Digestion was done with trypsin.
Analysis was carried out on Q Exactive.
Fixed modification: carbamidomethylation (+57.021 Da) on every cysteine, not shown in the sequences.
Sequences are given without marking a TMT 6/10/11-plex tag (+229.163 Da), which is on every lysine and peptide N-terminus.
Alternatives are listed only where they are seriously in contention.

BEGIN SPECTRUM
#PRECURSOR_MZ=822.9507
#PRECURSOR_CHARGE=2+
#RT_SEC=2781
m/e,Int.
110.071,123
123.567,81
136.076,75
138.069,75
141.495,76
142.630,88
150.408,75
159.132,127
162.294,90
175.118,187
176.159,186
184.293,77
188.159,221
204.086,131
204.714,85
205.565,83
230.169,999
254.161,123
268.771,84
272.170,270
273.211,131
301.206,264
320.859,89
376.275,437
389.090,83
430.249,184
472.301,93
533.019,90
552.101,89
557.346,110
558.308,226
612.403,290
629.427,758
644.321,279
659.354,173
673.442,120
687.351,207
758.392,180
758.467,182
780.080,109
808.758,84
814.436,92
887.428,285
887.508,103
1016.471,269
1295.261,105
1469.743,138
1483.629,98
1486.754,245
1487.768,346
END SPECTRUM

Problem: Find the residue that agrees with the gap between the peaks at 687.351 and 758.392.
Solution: Gap: 71.041 | Match: alanine (A) | Residue mass: 71.037

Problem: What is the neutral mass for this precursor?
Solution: In daltons, 1643.887, from (m/z − 1.00728) × 2.

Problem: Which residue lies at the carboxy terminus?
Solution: K (lysine).

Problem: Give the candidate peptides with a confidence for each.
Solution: AEQEAEEPRK
Chance of being right: 99%

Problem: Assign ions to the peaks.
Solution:
ion	m/z
intact tag	230.17
a1	273.21
b1	301.21
y1	376.28
b2	430.25
b3	558.31
y3-NH3	612.40
y3	629.43
a4	659.35
b4	687.35
b5	758.39
y4	758.47
precursor-NH3 2+	814.44
b6	887.43
y5	887.51
b7	1016.47

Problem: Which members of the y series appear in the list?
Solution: y1, y3, y4 and y5.

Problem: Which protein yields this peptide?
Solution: SH2 domain-containing protein 4A (SH2D4A, Q9H788), residues 106 to 115.

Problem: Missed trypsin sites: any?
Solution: Yes, 1: after R9.